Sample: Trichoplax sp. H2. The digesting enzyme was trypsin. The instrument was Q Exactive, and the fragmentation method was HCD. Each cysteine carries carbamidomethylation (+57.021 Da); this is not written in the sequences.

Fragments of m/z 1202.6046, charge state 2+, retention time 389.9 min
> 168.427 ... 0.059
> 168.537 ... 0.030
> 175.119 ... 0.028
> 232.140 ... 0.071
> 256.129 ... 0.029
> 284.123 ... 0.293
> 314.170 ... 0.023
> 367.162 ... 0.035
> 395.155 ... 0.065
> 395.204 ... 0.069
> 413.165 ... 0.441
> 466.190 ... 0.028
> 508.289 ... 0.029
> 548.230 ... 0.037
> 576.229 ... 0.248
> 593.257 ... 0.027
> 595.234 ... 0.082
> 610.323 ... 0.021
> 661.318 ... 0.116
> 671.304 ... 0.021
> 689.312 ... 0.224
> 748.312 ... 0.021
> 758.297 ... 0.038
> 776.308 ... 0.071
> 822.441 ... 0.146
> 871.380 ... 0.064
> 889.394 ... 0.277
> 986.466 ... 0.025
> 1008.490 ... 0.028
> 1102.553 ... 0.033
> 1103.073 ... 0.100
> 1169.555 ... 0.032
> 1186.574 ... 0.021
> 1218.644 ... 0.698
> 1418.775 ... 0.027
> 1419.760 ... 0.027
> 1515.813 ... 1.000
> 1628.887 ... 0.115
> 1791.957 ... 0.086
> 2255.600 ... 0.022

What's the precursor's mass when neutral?
2403.195 Da, from (m/z − 1.00728) × 2.

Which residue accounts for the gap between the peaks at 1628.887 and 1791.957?
A residue mass of 163.063, that of tyrosine (Y), matches the observed gap of 163.070.

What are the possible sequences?
#1 EAPGEEYLPSIPIADSNLLYGR [0.99]

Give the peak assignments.
175.119  y1
232.140  y2
284.123  internal PGE
395.204  y3
413.165  internal PGEE
466.190  b5-H2O
508.289  y4
576.229  internal PGEEY
595.234  b6-H2O
689.312  internal PGEEYL
748.312  a7
758.297  b7-H2O
776.308  b7
822.441  y7
871.380  b8-H2O
889.394  b8
1102.553  y20++
1186.574  b11
1218.644  y11
1418.775  y13
1515.813  y14
1628.887  y15
1791.957  y16